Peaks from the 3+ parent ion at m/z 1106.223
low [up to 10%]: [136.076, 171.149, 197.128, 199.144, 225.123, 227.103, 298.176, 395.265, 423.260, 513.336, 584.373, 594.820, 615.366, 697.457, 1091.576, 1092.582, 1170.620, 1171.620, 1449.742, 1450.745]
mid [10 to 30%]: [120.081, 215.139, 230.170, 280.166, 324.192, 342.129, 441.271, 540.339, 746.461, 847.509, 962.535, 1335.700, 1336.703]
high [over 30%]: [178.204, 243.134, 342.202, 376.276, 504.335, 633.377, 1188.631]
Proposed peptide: ELVVVYGTTENSPVTFMNFPEDTLEQK[TMT6plex] 0.99
Calculated monoisotopic mass: 3315.6424 Da; Matched intensity: 85%; Bonds covered: 12 of 26; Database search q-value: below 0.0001; Protein match: Medium-chain acyl-CoA ligase ACSF2, mitochondrial (Acsf2, Q8VCW8); Organism: Mus musculus
Assignments: {"376.276": "y1", "504.335": "y2", "633.377": "y3", "746.461": "y4", "847.509": "y5", "1188.631": "y8", "594.820": "y8^2+", "1335.700": "y9", "1449.742": "y10", "243.134": "b2", "342.202": "b3", "441.271": "b4", "540.339": "b5", "615.366": "y3-H2O", "1170.620": "y8-H2O", "225.123": "b2-H2O", "324.192": "b3-H2O", "423.260": "b4-H2O", "215.139": "a2", "171.149": "internal VV-CO", "197.128": "internal PV", "199.144": "internal VV", "227.103": "internal PE", "280.166": "internal PVT-H2O", "298.176": "internal PVT", "342.129": "internal PED", "120.081": "imm(F)", "136.076": "imm(Y)", "230.170": "whole tag", "1171.620": "y8-H2O 13C", "1336.703": "y9 13C", "1450.745": "y10 13C"}

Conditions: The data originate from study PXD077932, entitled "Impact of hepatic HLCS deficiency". Taxon: Mus musculus. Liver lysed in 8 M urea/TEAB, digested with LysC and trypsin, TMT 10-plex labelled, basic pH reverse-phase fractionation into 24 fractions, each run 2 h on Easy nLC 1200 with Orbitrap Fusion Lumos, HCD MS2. Conditions of this sample: run type: fraction series; material: liver; genotype: Hlcs floxed; time: 24 h fasted; tmt mix: eGFP-injected control and iCre-injected Hlcs liver knockout; fraction: 15. For digestion, trypsin was used. Run on Orbitrap Fusion Lumos, fragmented with HCD.